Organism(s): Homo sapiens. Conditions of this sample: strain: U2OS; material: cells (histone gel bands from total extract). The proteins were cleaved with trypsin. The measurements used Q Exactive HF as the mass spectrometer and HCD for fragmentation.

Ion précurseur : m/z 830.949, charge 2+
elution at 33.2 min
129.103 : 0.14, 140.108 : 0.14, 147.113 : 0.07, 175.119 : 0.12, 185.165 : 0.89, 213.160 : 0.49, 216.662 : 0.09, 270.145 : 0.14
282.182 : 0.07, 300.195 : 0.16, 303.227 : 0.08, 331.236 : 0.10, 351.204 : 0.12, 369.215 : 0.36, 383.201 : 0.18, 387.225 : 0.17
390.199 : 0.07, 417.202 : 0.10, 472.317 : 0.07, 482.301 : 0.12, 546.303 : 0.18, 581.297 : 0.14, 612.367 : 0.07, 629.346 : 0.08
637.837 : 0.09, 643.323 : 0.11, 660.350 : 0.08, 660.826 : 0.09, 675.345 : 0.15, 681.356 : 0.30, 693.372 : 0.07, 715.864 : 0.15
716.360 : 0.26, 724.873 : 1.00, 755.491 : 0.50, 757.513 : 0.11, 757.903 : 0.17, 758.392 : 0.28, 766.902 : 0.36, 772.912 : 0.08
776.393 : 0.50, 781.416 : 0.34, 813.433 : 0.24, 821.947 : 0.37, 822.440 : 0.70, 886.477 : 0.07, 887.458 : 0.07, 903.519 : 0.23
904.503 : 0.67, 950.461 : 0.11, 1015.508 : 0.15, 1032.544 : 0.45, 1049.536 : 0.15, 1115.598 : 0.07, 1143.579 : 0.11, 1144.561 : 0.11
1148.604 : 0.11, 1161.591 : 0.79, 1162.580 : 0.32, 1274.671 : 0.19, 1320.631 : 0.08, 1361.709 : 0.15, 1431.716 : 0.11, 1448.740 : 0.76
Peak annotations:
ion	m/z
y1	147.113
y3	390.199
y4	546.303
y5	675.345
y6	776.393
y8	1032.544
y9	1161.591
y9++	581.297
y10	1274.671
y10++	637.837
y11	1361.709
y11++	681.356
y12	1448.740
y12++	724.873
y13++	781.416
b2	213.160
b3	300.195
b4	387.225
b6	629.346
b10	1115.598
b12++	693.372
b13++	757.903
y1-H2O	129.103
y7-H2O	886.477
y7-NH3	887.458
y8-NH3	1015.508
y9-H2O	1143.579
y9-NH3	1144.561
y12-NH3	1431.716
y12-H2O++	715.864
y12-NH3++	716.360
b3-H2O	282.182
b4-H2O	369.215
b5-H2O	482.301
a2	185.165
prec-H2O++	821.947
prec-NH3++	822.440
int SSIE	417.202
Hits:
* VISSIEQKTERNEK (prob. 0.99)
Modified residues: none; Molecular formula: C69H121N21O26; Monoisotopic mass: 1659.8792 Da; Intensity explained: 69%; Bonds covered: 12 of 13; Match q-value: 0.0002; Protein: 14-3-3 protein beta/alpha (YWHAB, P31946); Protein's organism: Homo sapiens; Neutral mass: 1659.883 Da; Order not fixed by the main ion series: Q7-K8